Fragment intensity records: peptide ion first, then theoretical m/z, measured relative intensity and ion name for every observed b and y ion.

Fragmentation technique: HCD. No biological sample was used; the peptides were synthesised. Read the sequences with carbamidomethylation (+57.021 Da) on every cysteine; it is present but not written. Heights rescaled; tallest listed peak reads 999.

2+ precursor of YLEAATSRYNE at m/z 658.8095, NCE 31
148.060 : 130 <y_1> / 262.103 : 40 <y_2> / 277.155 : 659 <b_2> /
406.197 : 240 <b_3> / 425.167 : 20 <y_3> / 477.234 : 90 <b_4> /
548.271 : 20 <b_5> / 577.278 : 10 <y_10²⁺> / 581.268 : 50 <y_4> /
585.283 : 20 <b_10²⁺> / 649.319 : 20 <b_6> / 668.300 : 220 <y_5> /
769.348 : 490 <y_6> / 840.385 : 569 <y_7> / 892.452 : 50 <b_8> /
911.422 : 729 <y_8> / 1040.464 : 999 <y_9> / 1055.516 : 40 <b_9> /
1153.548 : 100 <y_10> / 1169.559 : 30 <b_10>

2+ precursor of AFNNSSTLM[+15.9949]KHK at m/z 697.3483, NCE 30
147.113 : 190 <y_1> / 219.113 : 769 <b_2> / 284.172 : 280 <y_2> /
333.156 : 210 <b_3> / 531.274 : 240 <y_9²⁺> / 559.302 : 270 <y_4> /
588.296 : 999 <y_10²⁺> / 661.830 : 569 <y_11²⁺> / 773.434 : 200 <y_6> /
860.466 : 829 <y_7> / 947.498 : 729 <y_8> / 1061.541 : 320 <y_9> /
1175.584 : 320 <y_10>

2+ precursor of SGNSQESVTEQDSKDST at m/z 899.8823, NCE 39
120.066 : 90 <y_1> / 145.061 : 609 <b_2> / 207.098 : 70 <y_2> /
259.104 : 999 <b_3> / 346.136 : 999 <b_4> / 450.219 : 719 <y_4> /
474.194 : 519 <b_5> / 537.251 : 689 <y_5> / 603.237 : 100 <b_6> /
652.278 : 330 <y_6> / 690.269 : 60 <b_7> / 780.337 : 120 <y_7> /
909.380 : 120 <y_8> / 1010.427 : 220 <y_9> / 1109.496 : 40 <y_10> /
1196.528 : 100 <y_11> / 1325.570 : 60 <y_12>

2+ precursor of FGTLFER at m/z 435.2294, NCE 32
175.119 : 290 <y_1> / 205.097 : 300 <b_2> / 282.661 : 40 <y_4²⁺> /
304.162 : 140 <y_2> / 306.145 : 110 <b_3> / 451.230 : 829 <y_3> /
564.314 : 509 <y_4> / 665.362 : 500 <y_5> / 722.383 : 999 <y_6>

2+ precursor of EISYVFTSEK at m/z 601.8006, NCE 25
147.113 : 30 <y_1> / 243.134 : 270 <b_2> / 276.155 : 30 <y_2> /
330.166 : 50 <b_3> / 355.690 : 10 <y_6²⁺> / 363.187 : 120 <y_3> /
437.221 : 50 <y_7²⁺> / 464.235 : 240 <y_4> / 480.737 : 70 <y_8²⁺> /
493.229 : 20 <b_4> / 537.279 : 10 <y_9²⁺> / 592.298 : 30 <b_5> /
611.304 : 999 <y_5> / 710.372 : 759 <y_6> / 873.435 : 240 <y_7> /
960.467 : 979 <y_8>

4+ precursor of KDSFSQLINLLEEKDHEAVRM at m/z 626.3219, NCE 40
150.058 : 734 <y_1> / 244.129 : 264 <b_2> / 306.159 : 235 <y_2> /
331.161 : 88 <b_3> / 371.687 : 118 <y_6²⁺> / 372.182 : 206 <y_9³⁺> /
405.228 : 147 <y_3> / 476.265 : 470 <y_4> / 478.230 : 235 <b_4> /
493.248 : 206 <y_8²⁺> / 557.769 : 264 <y_9²⁺> / 565.262 : 264 <b_5> /
605.308 : 500 <y_5> / 622.290 : 441 <y_10²⁺> / 678.832 : 646 <y_11²⁺> /
693.320 : 999 <b_6> / 735.375 : 323 <y_12²⁺> / 742.366 : 940 <y_6> /
792.396 : 411 <y_13²⁺> / 806.404 : 793 <b_7> / 848.938 : 118 <y_14²⁺> /
857.393 : 558 <y_7> / 985.488 : 294 <y_8> / 1033.531 : 147 <b_9> /
1114.531 : 264 <y_9> / 1243.574 : 235 <y_10> / 1356.658 : 176 <y_11>

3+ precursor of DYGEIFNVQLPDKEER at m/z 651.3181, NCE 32
175.119 : 91 <y_1> / 279.098 : 454 <b_2> / 304.162 : 182 <y_2> /
336.119 : 272 <b_3> / 387.193 : 68 <y_6²⁺> / 433.204 : 45 <y_3> /
443.735 : 45 <y_7²⁺> / 465.162 : 182 <b_4> / 507.764 : 45 <y_8²⁺> /
557.299 : 159 <y_9²⁺> / 561.299 : 250 <y_4> / 578.246 : 23 <b_5> /
614.320 : 250 <y_10²⁺> / 676.326 : 45 <y_5> / 687.854 : 568 <y_11²⁺> /
744.396 : 272 <y_12²⁺> / 773.379 : 999 <y_6> / 808.918 : 68 <y_13²⁺> /
837.428 : 454 <y_14²⁺> / 886.463 : 386 <y_7> / 1014.521 : 454 <y_8> /
1113.590 : 159 <y_9> / 1227.633 : 159 <y_10> / 1374.701 : 45 <y_11>

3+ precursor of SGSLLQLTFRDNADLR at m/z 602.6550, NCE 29
145.061 : 100 <b_2> / 175.119 : 50 <y_1> / 232.093 : 230 <b_3> /
288.203 : 679 <y_2> / 345.177 : 100 <b_4> / 458.261 : 50 <b_5> /
503.757 : 60 <y_8²⁺> / 554.281 : 220 <y_9²⁺> / 586.320 : 20 <b_6> /
588.310 : 50 <y_5> / 610.823 : 350 <y_10²⁺> / 666.849 : 70 <b_12²⁺> /
674.852 : 939 <y_11²⁺> / 703.337 : 20 <y_6> / 731.394 : 999 <y_12²⁺> /
787.936 : 270 <y_13²⁺> / 831.452 : 210 <y_14²⁺> / 859.963 : 70 <y_15²⁺>

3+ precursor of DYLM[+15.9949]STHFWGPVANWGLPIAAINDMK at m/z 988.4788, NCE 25
278.153 : 30 <y_2> / 279.098 : 30 <b_2> / 392.182 : 20 <b_3> /
393.180 : 20 <y_3> / 486.763 : 250 <y_9²⁺> / 507.223 : 60 <y_4> /
539.217 : 20 <b_4> / 543.305 : 50 <y_10²⁺> / 620.307 : 40 <y_5> /
627.766 : 20 <b_10²⁺> / 664.855 : 20 <y_12²⁺> / 676.292 : 30 <b_11²⁺> /
691.344 : 70 <y_6> / 725.827 : 60 <b_12²⁺> / 761.345 : 50 <b_13²⁺> /
762.381 : 120 <y_7> / 818.367 : 50 <b_14²⁺> / 855.456 : 30 <y_16²⁺> /
875.466 : 30 <y_8> / 883.967 : 30 <y_17²⁺> / 911.406 : 200 <b_15²⁺> /
939.917 : 210 <b_16²⁺> / 972.518 : 999 <y_9> / 996.459 : 110 <b_17²⁺> /
1011.424 : 50 <b_8> / 1044.985 : 20 <b_18²⁺> / 1085.602 : 60 <y_10> /
1137.046 : 20 <b_20²⁺> / 1142.624 : 330 <y_11> / 1197.503 : 120 <b_9> /
1254.525 : 110 <b_10> / 1328.703 : 60 <y_12> / 1442.746 : 50 <y_13> /
1450.646 : 60 <b_12> / 1513.783 : 40 <y_14> / 1521.683 : 70 <b_13> /
1635.726 : 50 <b_14> / 1878.827 : 10 <b_16> / 1991.911 : 40 <b_17>

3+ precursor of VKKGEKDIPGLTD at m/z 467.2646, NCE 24
134.045 : 420 <y_1> / 228.171 : 50 <b_2> / 235.092 : 569 <y_2> /
335.716 : 20 <b_6²⁺> / 393.229 : 30 <b_7²⁺> / 449.771 : 110 <b_8²⁺> /
498.298 : 30 <b_9²⁺> / 502.251 : 50 <y_5> / 526.809 : 250 <b_10²⁺> /
542.330 : 10 <b_5> / 583.351 : 999 <b_11²⁺> / 633.874 : 370 <b_12²⁺> /
898.536 : 30 <b_8>